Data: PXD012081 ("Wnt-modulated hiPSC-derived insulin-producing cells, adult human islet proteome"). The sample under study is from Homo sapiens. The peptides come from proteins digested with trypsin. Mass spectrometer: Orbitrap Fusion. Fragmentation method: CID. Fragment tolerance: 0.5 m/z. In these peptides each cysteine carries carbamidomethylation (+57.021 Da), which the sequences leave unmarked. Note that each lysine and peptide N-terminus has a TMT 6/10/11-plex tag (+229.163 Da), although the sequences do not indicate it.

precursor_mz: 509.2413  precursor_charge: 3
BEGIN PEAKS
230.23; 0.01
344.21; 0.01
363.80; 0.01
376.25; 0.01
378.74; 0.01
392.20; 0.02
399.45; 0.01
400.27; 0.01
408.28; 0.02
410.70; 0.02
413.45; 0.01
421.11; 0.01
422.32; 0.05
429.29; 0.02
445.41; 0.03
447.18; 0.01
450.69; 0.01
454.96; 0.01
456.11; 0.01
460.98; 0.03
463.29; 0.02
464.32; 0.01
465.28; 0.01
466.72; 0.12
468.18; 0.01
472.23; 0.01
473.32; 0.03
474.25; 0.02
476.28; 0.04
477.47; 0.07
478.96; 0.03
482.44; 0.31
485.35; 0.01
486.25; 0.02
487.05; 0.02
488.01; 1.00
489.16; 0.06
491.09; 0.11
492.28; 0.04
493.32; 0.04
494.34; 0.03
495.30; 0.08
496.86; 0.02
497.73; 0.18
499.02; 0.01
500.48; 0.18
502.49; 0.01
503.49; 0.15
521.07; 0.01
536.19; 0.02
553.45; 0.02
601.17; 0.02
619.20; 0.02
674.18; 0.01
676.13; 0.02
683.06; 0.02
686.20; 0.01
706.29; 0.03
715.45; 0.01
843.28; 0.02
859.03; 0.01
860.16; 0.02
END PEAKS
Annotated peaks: 410.70 (y6^2+), 422.32 (b5^2+), 503.49 (precursor-H2O^3+), 706.29 (b4)
Sequence: FQSNHM(+15.99)DM(+15.99)VR
Estimated confidence: 95%
Modified residues: oxidation on M6 and oxidation on M8
Error: +0.3 ppm
Explained intensity: 8%
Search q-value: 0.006
Organism: Homo sapiens
Measured neutral mass: 1524.702 Da